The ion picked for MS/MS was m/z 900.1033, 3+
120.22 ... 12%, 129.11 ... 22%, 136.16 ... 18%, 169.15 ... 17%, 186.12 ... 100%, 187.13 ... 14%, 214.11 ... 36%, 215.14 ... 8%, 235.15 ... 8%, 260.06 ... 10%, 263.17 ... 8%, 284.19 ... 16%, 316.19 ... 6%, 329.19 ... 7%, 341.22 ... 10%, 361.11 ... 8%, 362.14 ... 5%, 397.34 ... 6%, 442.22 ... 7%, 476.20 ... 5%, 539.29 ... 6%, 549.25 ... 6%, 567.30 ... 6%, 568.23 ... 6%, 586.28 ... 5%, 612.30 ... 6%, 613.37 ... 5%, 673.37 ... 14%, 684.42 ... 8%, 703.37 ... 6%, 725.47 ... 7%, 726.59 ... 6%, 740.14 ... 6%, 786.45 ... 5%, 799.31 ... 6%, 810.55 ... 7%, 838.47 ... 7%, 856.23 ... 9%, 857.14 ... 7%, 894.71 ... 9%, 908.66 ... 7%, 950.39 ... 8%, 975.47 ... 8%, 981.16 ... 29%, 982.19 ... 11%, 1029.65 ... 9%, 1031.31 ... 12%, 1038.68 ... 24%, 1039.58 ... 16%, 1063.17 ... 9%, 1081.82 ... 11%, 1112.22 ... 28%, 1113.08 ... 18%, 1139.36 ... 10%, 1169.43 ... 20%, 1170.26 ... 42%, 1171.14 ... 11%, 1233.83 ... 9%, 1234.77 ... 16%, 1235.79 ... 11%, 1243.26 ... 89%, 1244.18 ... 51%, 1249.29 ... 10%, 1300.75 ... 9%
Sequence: NVFDFDSYNNDMREILINTLHK
Reliability: confident
Mods: none
Monoisotopic mass: 2697.2857 Da
Share of listed intensity explained: 50%
Protein's organism: Homo sapiens
Neutral mass: 2697.288 Da
Interpreted peaks: immonium F = 120.22, y1-H2O+ = 129.11, immonium Y = 136.16, a2+ = 186.12, b2+ = 214.11, y2+ = 284.19, b3+ = 361.11, y3+ = 397.34, b4+ = 476.20, y5+ = 612.30, y11++ = 684.42, y6+ = 725.47, y13++ = 799.31, y7+ = 838.47, y14++ = 856.23, y16++ = 981.16, y17-H2O++ = 1029.65, y17++ = 1038.68, y18++ = 1112.22, y19++ = 1169.43, y20++ = 1243.26

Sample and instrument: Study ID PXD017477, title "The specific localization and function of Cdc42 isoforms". The analysed material came from Homo sapiens. GFP-Trap pull-down from transfected HEK cell lysates, on-bead trypsin/LysC digestion, C18 StageTip desalting; nanoLC C18 50 cm, 100 min gradient, Orbitrap Fusion with HCD and ion-trap MS/MS; Sequest HT/Proteome Discoverer search results (.msf). The sample: strain: HEK; material: cell lysate; extract: GFP-Trap immunoprecipitation, on-bead trypsin/LysC digest; time: 2 days after transfection. The proteins were cleaved with trypsin. Fragmentation by HCD; spectra measured on Orbitrap Fusion. Fragment m/z values are accurate only to about 0.5.